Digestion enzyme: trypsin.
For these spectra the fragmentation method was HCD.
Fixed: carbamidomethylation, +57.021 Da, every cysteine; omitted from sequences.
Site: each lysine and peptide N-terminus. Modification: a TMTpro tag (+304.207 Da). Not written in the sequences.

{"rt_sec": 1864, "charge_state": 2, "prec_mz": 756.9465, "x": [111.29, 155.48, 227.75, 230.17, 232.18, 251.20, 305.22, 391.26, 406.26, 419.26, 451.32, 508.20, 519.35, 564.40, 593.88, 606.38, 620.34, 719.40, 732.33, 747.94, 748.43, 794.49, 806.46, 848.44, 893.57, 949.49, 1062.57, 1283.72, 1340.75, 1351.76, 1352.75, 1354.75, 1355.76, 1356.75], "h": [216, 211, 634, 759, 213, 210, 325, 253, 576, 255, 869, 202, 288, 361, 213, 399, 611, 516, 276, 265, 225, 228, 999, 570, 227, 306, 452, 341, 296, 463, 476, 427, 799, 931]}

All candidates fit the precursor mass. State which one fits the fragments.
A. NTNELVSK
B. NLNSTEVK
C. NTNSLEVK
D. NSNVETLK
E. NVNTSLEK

D fits best. Totals of matched b and y ions: 3 for A, 3 for B, 3 for C, 9 for D and 3 for E.

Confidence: 0.99
Annotation: 305.22 [tag ion], 391.26 [a1], 419.26 [b1], 451.32 [y1], 564.40 [y2], 620.34 [b3], 719.40 [b4], 747.94 [prec-H2O^2+], 748.43 [prec-NH3^2+], 794.49 [y4], 848.44 [b5], 949.49 [b6], 1062.57 [b7]